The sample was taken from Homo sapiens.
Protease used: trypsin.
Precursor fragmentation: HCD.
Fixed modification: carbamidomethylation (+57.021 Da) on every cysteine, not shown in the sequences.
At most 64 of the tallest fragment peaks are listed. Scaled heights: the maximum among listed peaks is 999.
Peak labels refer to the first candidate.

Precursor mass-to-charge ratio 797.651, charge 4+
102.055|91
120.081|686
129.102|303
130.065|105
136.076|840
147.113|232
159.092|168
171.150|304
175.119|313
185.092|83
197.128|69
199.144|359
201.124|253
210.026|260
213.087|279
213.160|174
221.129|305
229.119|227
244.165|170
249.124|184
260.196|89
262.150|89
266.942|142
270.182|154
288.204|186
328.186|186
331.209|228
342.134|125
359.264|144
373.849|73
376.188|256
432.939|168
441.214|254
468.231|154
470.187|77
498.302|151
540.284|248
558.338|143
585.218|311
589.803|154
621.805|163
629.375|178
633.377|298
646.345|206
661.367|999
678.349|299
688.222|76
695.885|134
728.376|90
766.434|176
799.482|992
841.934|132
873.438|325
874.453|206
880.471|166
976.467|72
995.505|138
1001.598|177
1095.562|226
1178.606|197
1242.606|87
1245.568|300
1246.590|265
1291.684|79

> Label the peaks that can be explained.
175.119 y1 +R; 331.209 y3 +GV; 558.338 y5 +QV; 629.375 y6 +A; 766.434 y7 +H; 880.471 y8 +N; 1095.562 y10 +TN; 1242.606 y11 +M(ox); 621.805 y11 2+; 678.349 y12 2+ +L; 841.934 y15 2+ +DIV; 498.302 b4; 661.367 b5 +Y; 873.438 b7 +PD; 1245.568 b10 +EQD; 1178.606 y11-CH4SO; 589.803 y11-CH4SO 2+; 1291.684 y12-CH4SO; 646.345 y12-CH4SO 2+; 633.377 a5; 328.186 internal DIV; 376.188 internal DLF; 470.187 internal PDEQ; 585.218 internal PDEQD; 102.055 E immonium; 120.081 F immonium; 136.076 Y immonium

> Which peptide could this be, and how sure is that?
- LRDLYPDEQDLFDIVLM(ox)TNNHAQVGVR: 99%